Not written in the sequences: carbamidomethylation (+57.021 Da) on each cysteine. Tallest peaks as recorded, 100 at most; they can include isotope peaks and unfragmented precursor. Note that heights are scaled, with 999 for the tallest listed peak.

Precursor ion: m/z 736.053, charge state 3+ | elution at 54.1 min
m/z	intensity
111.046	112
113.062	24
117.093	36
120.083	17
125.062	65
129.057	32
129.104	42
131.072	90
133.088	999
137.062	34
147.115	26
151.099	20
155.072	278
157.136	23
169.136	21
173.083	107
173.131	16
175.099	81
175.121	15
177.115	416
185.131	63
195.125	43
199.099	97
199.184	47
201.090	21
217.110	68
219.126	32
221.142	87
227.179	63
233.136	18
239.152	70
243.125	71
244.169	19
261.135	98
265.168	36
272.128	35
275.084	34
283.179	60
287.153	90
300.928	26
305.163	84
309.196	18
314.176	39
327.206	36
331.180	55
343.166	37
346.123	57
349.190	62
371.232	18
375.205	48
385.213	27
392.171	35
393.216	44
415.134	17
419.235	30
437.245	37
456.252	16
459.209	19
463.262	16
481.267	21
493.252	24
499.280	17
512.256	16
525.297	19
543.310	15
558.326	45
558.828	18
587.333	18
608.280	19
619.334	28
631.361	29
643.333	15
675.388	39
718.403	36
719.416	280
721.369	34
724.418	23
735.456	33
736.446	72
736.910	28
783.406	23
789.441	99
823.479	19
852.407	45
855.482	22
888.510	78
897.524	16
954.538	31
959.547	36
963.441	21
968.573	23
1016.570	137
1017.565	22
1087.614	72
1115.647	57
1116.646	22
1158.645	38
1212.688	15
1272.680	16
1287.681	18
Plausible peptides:
1. CNALGKPVITATQMLDSMQK (90%)
Theoretical neutral mass: 2205.0956 Da | Share of listed intensity explained: 5% | Protein: Pyruvate kinase (pyk, A0A2R8A0K1) | Residues the ladder does not order: C1-N2, G5-Q13, S17-Q19
Marked peaks:
y1-18	129.10
y1	147.12
b2	275.08
b3	346.12
b4	459.21
y4	493.25
y5	608.28
y6	721.37
y7	852.41
y8-17	963.44
Looks chimeric with: IAEAAGAVAVMALER, 2+, precursor 736.41. Ions: y1 175.12, b2 185.13, b3 314.18, b4 385.21, b5 456.25, y5 619.33, y6 718.40, y7 789.44, y8 888.51, y9 959.55, y10 1016.57, y11 1087.61, y12 1158.65

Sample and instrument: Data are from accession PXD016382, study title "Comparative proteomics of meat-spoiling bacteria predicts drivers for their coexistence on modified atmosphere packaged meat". Sample conditions: material: bacterial cells; medium: meat simulation medium; time: exponential growth phase. Protease used: trypsin. MS2 spectra: HCD, acquired on Q Exactive HF-X.